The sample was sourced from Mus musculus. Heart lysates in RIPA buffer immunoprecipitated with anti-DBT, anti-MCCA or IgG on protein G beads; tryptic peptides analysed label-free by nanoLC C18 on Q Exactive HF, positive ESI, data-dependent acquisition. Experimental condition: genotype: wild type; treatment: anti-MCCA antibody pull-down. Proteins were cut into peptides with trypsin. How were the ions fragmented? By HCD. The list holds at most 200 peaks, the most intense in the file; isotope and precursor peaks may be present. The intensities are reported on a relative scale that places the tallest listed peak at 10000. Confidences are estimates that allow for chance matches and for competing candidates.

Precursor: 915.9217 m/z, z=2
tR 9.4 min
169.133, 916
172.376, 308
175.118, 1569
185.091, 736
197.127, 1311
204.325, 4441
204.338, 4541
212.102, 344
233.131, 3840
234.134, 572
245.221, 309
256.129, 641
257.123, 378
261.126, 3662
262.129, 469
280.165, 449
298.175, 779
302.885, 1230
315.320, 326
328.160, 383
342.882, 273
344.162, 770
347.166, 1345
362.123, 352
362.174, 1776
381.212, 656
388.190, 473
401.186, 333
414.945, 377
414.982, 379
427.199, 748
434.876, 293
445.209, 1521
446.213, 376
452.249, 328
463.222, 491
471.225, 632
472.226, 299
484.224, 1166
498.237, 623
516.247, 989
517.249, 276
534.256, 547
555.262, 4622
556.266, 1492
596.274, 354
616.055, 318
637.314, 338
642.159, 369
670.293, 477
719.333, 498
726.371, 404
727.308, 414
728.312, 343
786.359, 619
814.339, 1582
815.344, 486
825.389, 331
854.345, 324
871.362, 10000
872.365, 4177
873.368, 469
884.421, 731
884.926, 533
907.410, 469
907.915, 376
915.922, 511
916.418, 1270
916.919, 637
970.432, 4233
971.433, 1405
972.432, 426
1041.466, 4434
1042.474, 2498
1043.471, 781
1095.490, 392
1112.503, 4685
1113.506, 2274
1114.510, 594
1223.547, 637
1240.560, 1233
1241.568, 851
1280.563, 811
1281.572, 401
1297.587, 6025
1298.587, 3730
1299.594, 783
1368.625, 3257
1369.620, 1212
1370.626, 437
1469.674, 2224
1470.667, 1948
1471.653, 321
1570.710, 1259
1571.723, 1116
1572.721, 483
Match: M[+15.9949]LTTAGQAAVGSGDAHGDR - 0.99
Elemental formula: C72H119N25O29S; Calculated monoisotopic mass: 1829.8326 Da; Precursor mass error: -2.1 ppm; Bond coverage: 16 of 18; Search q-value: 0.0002; Source protein: Plakophilin-2 (Pkp2, Q9CQ73); Protein's organism: Mus musculus; Measured neutral mass: 1829.829 Da
Interpreted peaks: y_1 175.118 | b_2-CH4SO 197.127 | a_2 233.131 | a_2 M+1 234.134 | int(AGQ) 257.123 | b_2 261.126 | b_2 M+1 262.129 | b_3-CH4SO 298.175 | int(AGQA) 328.160 | b_3-H2O 344.162 | y_3 347.166 | b_3 362.174 | b_4-H2O 445.209 | b_4-H2O M+1 446.213 | b_4 463.222 | y_4 484.224 | b_5-H2O 516.247 | b_5-H2O M+1 517.249 | b_5 534.256 | y_5 555.262 | y_5 M+1 556.266 | y_6 670.293 | b_7 719.333 | b_8-CH4SO 726.371 | y_7 727.308 | y_7 M+1 728.312 | y_8 814.339 | y_8 M+1 815.344 | y_9-NH3 854.345 | y_9 871.362 | y_9 M+1 872.365 | y_9 M+2 873.368 | prec-NH3 2+ 907.410 | prec-NH3 2+ M+1 907.915 | prec 2+ 915.922 | y_10 970.432 | y_10 M+1 971.433 | y_10 M+2 972.432 | y_11 1041.466 | y_11 M+1 1042.474 | y_11 M+2 1043.471 | y_12-NH3 1095.490 | y_12 1112.503 | y_12 M+1 1113.506 | y_12 M+2 1114.510 | y_13-NH3 1223.547 | y_13 1240.560 | y_13 M+1 1241.568 | y_14-NH3 1280.563 | y_14-NH3 M+1 1281.572 | y_14 1297.587 | y_14 M+1 1298.587 | y_14 M+2 1299.594 | y_15 1368.625 | y_15 M+1 1369.620 | y_15 M+2 1370.626 | y_16 1469.674 | y_16 M+1 1470.667 | y_17 1570.710 | y_17 M+1 1571.723 | y_17 M+2 1572.721